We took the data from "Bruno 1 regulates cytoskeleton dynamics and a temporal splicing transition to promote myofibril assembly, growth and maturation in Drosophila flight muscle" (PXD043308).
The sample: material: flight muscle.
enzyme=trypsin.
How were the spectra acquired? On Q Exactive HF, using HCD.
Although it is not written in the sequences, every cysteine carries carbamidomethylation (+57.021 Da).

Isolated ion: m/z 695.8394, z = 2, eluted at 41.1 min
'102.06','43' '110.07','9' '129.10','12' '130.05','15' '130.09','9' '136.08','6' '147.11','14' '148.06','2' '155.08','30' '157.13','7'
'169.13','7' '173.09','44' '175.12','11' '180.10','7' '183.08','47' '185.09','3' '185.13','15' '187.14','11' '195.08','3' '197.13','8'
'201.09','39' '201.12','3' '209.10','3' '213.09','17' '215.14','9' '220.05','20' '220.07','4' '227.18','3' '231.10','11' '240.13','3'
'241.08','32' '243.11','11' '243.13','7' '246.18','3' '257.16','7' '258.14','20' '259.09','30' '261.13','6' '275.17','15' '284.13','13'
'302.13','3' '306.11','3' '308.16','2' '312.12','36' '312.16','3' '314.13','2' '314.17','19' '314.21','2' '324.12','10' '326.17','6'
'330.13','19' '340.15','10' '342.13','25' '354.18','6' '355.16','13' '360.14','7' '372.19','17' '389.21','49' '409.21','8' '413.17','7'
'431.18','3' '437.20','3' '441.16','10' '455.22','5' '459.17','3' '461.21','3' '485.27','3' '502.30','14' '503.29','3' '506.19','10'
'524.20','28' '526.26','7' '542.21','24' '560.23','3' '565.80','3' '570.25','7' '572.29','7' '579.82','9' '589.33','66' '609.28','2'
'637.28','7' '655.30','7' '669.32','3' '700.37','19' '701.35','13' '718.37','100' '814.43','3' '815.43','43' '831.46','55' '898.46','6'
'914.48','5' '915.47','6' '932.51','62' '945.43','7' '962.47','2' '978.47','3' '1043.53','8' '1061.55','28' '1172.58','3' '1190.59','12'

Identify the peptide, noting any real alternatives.
- EAEETIESLNQK: 0.99

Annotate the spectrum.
[(147.11, "y1"), (275.17, "y2"), (389.21, "y3"), (502.30, "y4"), (589.33, "y5"), (718.37, "y6"), (831.46, "y7"), (932.51, "y8"), (1061.55, "y9"), (1190.59, "y10"), (201.09, "b2"), (330.13, "b3"), (459.17, "b4"), (560.23, "b5"), (129.10, "y1-H2O"), (130.09, "y1-NH3"), (257.16, "y2-H2O"), (258.14, "y2-NH3"), (372.19, "y3-NH3"), (485.27, "y4-NH3"), (700.37, "y6-H2O"), (701.35, "y6-NH3"), (814.43, "y7-NH3"), (1043.53, "y9-H2O"), (1172.58, "y10-H2O"), (183.08, "b2-H2O"), (312.12, "b3-H2O"), (441.16, "b4-H2O"), (542.21, "b5-H2O"), (655.30, "b6-H2O"), (102.06, "a1"), (173.09, "a2"), (302.13, "a3"), (431.18, "a4"), (187.14, "int. TI-CO"), (197.13, "int. TI-H2O"), (201.12, "int. SL"), (213.09, "int. ET-H2O"), (215.14, "int. TI"), (231.10, "int. ET"), (241.08, "int. EE-H2O"), (243.11, "int. NQ"), (243.13, "int. IE"), (259.09, "int. EE"), (342.13, "int. EET-H2O"), (360.14, "int. EET")]